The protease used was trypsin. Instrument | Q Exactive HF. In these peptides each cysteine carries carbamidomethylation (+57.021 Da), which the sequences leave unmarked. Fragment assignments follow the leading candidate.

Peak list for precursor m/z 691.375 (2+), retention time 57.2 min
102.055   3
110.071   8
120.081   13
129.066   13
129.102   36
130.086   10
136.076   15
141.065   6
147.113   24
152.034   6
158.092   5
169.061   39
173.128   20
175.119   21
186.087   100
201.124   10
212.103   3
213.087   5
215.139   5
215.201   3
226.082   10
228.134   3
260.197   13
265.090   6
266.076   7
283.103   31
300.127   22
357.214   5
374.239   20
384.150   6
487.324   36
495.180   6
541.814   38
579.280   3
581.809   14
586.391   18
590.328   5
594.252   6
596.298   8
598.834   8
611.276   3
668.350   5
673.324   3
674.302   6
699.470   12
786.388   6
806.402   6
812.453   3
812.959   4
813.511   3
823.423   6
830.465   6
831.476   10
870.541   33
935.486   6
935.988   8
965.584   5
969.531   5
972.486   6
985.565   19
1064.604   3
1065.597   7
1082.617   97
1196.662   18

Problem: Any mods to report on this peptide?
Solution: Yes, deamidation on N5.

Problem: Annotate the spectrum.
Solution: 147.113 [y1], 260.197 [y2], 374.239 [y3], 487.324 [y4], 586.391 [y5], 699.470 [y6], 813.511 [y7], 870.541 [y8], 985.565 [y9], 1082.617 [y10], 541.814 [y10(2+)], 1196.662 [y11], 598.834 [y11(2+)], 186.087 [b2], 300.127 [b3], 129.102 [y1-H2O], 130.086 [y1-NH3], 357.214 [y3-NH3], 1065.597 [y10-NH3], 169.061 [b2-NH3], 283.103 [b3-NH3], 495.180 [b5-NH3], 158.092 [a2], 212.103 [int. NP], 213.087 [int. PN(deam)], 228.134 [int. NL], 384.150 [int. NPN(deam)G], 596.298 [int. PN(deam)GNLV]

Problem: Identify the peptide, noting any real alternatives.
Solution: GQNPN(deam)GNLVLNLK
Conf.: very strong, 99%

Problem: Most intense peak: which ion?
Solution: The peak at m/z 186.087 is assigned to b2, which represents the first 2 residues (GQ), charge 1+.